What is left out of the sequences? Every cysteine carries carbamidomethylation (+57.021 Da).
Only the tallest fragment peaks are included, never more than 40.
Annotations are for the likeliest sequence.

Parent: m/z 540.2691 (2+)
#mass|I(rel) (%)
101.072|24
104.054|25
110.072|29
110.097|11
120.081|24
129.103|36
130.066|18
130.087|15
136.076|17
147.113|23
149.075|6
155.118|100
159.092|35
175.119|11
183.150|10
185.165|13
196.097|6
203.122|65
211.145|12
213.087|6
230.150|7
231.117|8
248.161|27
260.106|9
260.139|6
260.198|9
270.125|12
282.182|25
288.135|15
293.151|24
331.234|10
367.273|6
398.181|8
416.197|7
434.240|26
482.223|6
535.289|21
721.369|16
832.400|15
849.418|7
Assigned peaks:
147.113,y1 +K
248.161,y2 +T
434.240,y3 +W
535.289,y4 +T
721.369,y5 +W
231.117,b2 +VM
129.103,y1-H2O
130.087,y1-NH3
230.150,y2-H2O
832.400,y6-NH3
482.223,y7-NH3 2+
203.122,a2
398.181,internal QWT-H2O
416.197,internal QWT
101.072,immonium Q
104.054,immonium M
159.092,immonium W
Sequences that fit:
1. VMQWTWTK, very high, 99%
Mods: none; Chemical formula: C51H74N12O12S; Monoisotopic mass: 1078.5270 Da; Error: -3.1 ppm; Explained intensity: 48%; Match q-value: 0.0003; Protein: DJ-1/PfpI domain-containing protein (NCU08330, Q7SA59); Neutral mass: 1078.524 Da

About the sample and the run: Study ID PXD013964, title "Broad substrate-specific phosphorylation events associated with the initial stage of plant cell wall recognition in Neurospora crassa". Source species: Neurospora crassa. Conditions of this sample: strain: FGSC 2489; genotype: wild type; medium: Vogel's salts, pre-grown on 2% sucrose; treatment: cellobiose; dose: 0.5%; time: 2 minute. Proteins were digested with trypsin. Measured on Q Exactive.